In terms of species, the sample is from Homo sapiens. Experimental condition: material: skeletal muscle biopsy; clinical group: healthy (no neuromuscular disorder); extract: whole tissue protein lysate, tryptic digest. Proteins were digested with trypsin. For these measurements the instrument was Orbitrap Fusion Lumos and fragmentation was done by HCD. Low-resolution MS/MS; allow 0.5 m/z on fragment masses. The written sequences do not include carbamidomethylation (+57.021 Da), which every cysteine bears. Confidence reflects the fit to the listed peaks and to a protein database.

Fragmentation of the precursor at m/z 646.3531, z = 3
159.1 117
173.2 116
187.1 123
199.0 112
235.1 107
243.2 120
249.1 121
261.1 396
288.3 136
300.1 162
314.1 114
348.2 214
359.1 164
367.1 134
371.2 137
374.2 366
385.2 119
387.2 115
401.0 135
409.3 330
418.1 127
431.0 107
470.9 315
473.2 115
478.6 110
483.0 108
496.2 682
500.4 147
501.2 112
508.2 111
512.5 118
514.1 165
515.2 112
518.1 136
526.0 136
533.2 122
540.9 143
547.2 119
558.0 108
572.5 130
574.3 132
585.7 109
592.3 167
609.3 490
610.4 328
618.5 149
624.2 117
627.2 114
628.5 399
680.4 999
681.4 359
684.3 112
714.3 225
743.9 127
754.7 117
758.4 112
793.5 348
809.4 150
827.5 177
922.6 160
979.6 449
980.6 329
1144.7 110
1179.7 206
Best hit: MELLSALSLGELALSFSR
Probability: 99%
PTMs: none | Molecular formula: C86H145N21O27S | Explained intensity: 51% | Cleavages seen: 11 of 17
Assigned peaks: 243.2 b_2-H2O+ | 261.1 b_2+ | 374.2 b_3+ | 409.3 y_3+ | 470.9 b_9-H2O++ | 496.2 y_4+ | 508.2 b_10++ | 574.3 b_5+ | 592.3 y_5-NH3+ | 609.3 y_5+ | 680.4 y_6+ | 681.4 y_6+ isotope | 758.4 b_7+ | 793.5 y_7+ | 827.5 b_8-H2O+ | 922.6 y_8+ | 979.6 y_9+ | 980.6 y_9+ isotope | 1144.7 b_11+ | 1179.7 y_11+